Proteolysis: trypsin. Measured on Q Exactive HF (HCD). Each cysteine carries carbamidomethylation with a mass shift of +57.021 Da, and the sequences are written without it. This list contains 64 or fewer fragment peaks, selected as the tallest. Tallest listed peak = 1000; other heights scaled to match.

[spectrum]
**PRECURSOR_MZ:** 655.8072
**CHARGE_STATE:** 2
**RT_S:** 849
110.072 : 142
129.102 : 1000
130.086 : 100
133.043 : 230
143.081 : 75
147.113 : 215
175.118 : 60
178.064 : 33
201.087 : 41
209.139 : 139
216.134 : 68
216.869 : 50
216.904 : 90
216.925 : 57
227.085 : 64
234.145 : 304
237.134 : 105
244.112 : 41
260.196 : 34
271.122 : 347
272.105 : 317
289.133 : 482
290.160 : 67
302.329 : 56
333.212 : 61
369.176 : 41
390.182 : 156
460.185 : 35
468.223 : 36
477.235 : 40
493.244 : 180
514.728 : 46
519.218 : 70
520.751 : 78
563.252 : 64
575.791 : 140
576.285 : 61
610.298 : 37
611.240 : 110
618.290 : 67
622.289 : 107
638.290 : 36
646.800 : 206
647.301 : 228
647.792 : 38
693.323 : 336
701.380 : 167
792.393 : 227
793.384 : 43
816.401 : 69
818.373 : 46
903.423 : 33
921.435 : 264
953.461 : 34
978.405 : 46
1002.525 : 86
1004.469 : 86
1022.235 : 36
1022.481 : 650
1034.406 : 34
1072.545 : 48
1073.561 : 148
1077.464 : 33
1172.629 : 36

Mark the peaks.
y1 at 147.113, y2 at 234.145, y3 at 333.212, y4 at 493.244, y5 at 622.289, y6 at 693.323, y7 at 792.393, y8 at 921.435, y9 at 1022.481, y10^2+ at 575.791, b2 at 289.133, b3 at 390.182, b4 at 519.218, b5 at 618.290, b7 at 818.373, b8 at 978.405, b9 at 1077.464, y1-H2O at 129.102, y1-NH3 at 130.086, y2-H2O at 216.134, y8-H2O at 903.423, y9-H2O at 1004.469, b2-H2O at 271.122, b2-NH3 at 272.105, a1 at 133.043, parent-H2O^2+ at 646.800, parent-NH3^2+ at 647.301, internal-AE at 201.087, internal-VAEC at 460.185

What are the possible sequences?
CKTEVAECVSK
Match probability: 99%

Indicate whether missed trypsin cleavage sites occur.
It contains 1, located after K2.

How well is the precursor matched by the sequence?
Taking 655.8076 as the calculated m/z, the error equals -0.6 ppm.

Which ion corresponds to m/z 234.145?
The ion observed at m/z 234.145 is y2. It represents the last 2 residues (SK), charge 1+.